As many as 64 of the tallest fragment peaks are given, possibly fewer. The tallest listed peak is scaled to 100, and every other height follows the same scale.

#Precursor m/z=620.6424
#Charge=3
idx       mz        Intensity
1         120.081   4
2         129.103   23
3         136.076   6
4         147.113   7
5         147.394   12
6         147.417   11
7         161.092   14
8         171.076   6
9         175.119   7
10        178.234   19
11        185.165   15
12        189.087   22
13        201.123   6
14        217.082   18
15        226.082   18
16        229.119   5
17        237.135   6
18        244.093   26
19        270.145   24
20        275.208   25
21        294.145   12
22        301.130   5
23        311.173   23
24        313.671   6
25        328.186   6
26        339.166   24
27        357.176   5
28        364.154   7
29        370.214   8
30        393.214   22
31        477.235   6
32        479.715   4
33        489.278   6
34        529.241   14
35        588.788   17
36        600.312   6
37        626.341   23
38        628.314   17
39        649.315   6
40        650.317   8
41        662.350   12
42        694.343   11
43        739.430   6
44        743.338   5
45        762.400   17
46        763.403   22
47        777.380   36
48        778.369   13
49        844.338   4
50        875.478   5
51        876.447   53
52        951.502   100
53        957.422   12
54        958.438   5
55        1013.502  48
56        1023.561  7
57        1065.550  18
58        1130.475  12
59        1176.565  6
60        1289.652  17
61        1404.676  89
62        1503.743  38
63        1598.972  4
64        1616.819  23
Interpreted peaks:
- 147.113: y1
- 275.208: y2
- 662.350: y6
- 777.380: y7
- 876.447: y8
- 1013.502: y9
- 1176.565: y10
- 588.788: y10^2
- 1289.652: y11
- 1404.676: y12
- 1503.743: y13
- 1616.819: y14
- 244.093: b2
- 357.176: b3
- 129.103: y1-H2O
- 226.082: b2-H2O
- 339.166: b3-H2O
- 1065.550: b9-H2O
- 201.123: DL-CO internal
- 229.119: DL internal
- 237.135: HV internal
- 301.130: YH internal
- 328.186: LVD internal
- 529.241: DLYH internal
- 136.076: Y immonium
Interpretation: ENLVDLYHVN(+0.98)GTNDKK (very high)
Molecular formula: C80H126N22O29
Precursor mass error: -0.4 ppm
Explained intensity: 50%
Bond coverage: 11 of 15
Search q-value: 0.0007
From protein: RING-type E3 ubiquitin transferase (LOC113492038, A0A7E5VA05)
Protein positions: 585-600
Organism: Trichoplusia ni
Residues whose order the peaks leave open: E1-N2, G11-D14

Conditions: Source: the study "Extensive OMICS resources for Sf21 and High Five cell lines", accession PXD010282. The study's record names Spodoptera frugiperda and Trichoplusia ni. The sample: strain: High Five; material: cells; extract: tryptic peptides, high pH reversed-phase prefractionated; method: MaxQuant Andromeda peak list, HCD FTMS. Protein cleavage by trypsin. Charge deconvolution was applied to those fragments whose charge was readable.